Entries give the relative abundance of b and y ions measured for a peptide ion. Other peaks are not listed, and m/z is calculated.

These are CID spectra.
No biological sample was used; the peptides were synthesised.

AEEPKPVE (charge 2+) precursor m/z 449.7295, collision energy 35
148.060 16 y1+
201.087 68 b2+
285.168 2 y5++
326.669 2 b6++
330.130 43 b3+
344.182 4 y3+
349.690 10 y6++
376.203 5 b7++
414.211 6 y7++
427.182 6 b4+
472.277 3 y4+
555.277 3 b5+
569.329 100 y5+
698.372 85 y6+
751.398 37 b7+

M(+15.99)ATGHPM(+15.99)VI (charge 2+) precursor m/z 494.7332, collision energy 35
219.080 22 b2+
231.170 7 y2+
320.127 4 b3+
377.149 3 b4+
378.206 1 y3+
379.652 12 b7++
421.215 2 y8++
429.186 100 b8++
475.258 26 y4+
514.208 15 b5+
612.317 1 y5+
669.339 16 y6+
758.296 12 b7+
770.387 24 y7+
841.424 4 y8+
857.364 11 b8+

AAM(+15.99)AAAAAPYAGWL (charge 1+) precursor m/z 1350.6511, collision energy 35
503.228 3 b6+
574.265 9 b7+
645.302 26 b8+
706.356 91 y6+
742.355 1 b9+
777.393 30 y7+
848.430 8 y8+
905.419 12 b10+
919.467 6 y9+
976.456 30 b11+
990.504 3 y10+
1033.477 18 b12+
1061.542 2 y11+
1208.577 3 y12+
1219.556 100 b13+

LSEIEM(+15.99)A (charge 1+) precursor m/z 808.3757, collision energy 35
237.090 6 y2+
330.166 23 b3+
366.133 41 y3+
443.250 14 b4+
479.217 26 y4+
572.293 66 b5+
608.260 19 y5+
695.292 6 y6+
719.328 100 b6+

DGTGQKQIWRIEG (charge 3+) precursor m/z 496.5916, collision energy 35
205.082 4 y2+
274.103 8 b3+
318.166 4 y3+
331.125 17 b4+
358.172 12 b7++
387.219 19 y6++
414.714 29 b8++
451.248 12 y7++
459.183 2 b5+
474.267 33 y4+
507.754 6 b9++
515.296 6 y8++
579.325 12 y9++
585.804 15 b10++
587.278 12 b6+
607.836 42 y10++
642.346 23 b11++
658.359 23 y11++
660.346 100 y5+
686.870 4 y12++
706.868 38 b12++
715.337 19 b7+
773.430 21 y6+
828.421 6 b8+

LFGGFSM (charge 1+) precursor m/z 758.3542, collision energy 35
237.090 8 y2+
261.160 4 b2+
318.181 1 b3+
375.203 27 b4+
384.159 8 y3+
441.180 3 y4+
498.202 42 y5+
522.271 100 b5+
609.303 47 b6+
645.270 24 y6+

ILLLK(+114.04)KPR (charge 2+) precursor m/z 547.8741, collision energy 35
175.119 6 y1+
227.175 26 b2+
272.172 24 y2+
321.706 8 y4++
340.259 20 b3+
378.248 18 y5++
400.267 29 y3+
434.790 100 y6++
453.344 4 b4+
460.818 2 b7++
491.332 39 y7++
642.405 51 y4+
695.481 16 b5+
755.489 39 y5+
823.576 6 b6+
868.573 44 y6+
920.629 2 b7+
981.657 2 y7+

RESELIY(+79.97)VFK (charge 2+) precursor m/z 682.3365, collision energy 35
286.151 15 b2+
294.181 37 y2+
373.183 5 b3+
375.185 1 y5++
393.250 14 y3+
486.215 35 b7++
502.226 22 b4+
535.750 5 b8++
609.284 1 b9++
615.310 20 b5+
636.279 51 y4+
728.394 69 b6+
749.363 13 y5+
862.447 25 y6+
971.423 64 b7+
991.490 4 y7+
1070.492 100 b8+
1078.522 27 y8+
1207.565 3 y9+
1217.560 79 b9+

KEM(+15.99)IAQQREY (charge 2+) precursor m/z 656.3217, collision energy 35
258.145 15 b2+
311.124 2 y2+
405.180 5 b3+
454.235 9 y7++
467.225 24 y3+
501.263 51 b8++
518.264 17 b4+
565.785 100 b9++
589.301 18 b5+
592.274 7 y9++
595.283 46 y4+
717.360 10 b6+
723.342 57 y5+
794.379 85 y6+
845.419 9 b7+
907.463 43 y7+
1001.520 4 b8+
1054.499 37 y8+
1183.541 40 y9+

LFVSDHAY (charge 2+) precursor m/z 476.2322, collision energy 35
182.081 5 y1+
261.160 48 b2+
346.156 2 y6++
360.228 10 b3+
385.695 5 b7++
390.177 1 y3+
419.690 3 y7++
447.260 3 b4+
505.204 4 y4+
592.236 34 y5+
691.305 100 y6+
699.346 1 b6+
770.383 5 b7+
838.373 5 y7+